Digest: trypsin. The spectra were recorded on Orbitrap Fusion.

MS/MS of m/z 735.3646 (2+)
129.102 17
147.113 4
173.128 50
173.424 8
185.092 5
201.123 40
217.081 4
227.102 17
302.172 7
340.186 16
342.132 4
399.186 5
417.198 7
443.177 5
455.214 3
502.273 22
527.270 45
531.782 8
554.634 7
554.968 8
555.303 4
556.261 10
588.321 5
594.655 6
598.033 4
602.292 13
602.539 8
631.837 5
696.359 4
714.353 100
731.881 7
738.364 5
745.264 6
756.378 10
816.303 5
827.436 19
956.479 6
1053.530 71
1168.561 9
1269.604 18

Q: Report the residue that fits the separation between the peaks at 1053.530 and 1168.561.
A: The difference is 115.031, which corresponds to aspartate (D), residue mass 115.027.

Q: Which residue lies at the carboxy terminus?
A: Arginine, i.e. R.

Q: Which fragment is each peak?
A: 714.35 y(7)+, 1053.53 y(10)+, 173.13 a(2)+, 527.27 y(10)++, 201.12 b(2)+, 502.27 y(5)+, 827.44 y(8)+, 1269.60 y(12)+, 227.10 internal PE, 340.19 internal PEL, 756.38 b(7)+, 1168.56 y(11)+, 302.17 b(3)+, 417.20 b(4)+, 956.48 y(9)+, 399.19 b(4)-H2O+, 443.18 internal TDPE, 738.36 b(7)-H2O+, 342.13 internal DPE, 217.08 internal TD, 455.21 internal DPEL

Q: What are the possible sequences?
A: TVTDPELPDGAAQR [99%]

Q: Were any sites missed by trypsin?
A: There are none.

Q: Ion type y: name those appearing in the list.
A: y5, y7, y8, y9, y10, y11 and y12.

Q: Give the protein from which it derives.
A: D-alanine--D-alanine ligase (ddl, A0A3E2VSB9, Enterocloster citroniae), residues 266 to 279.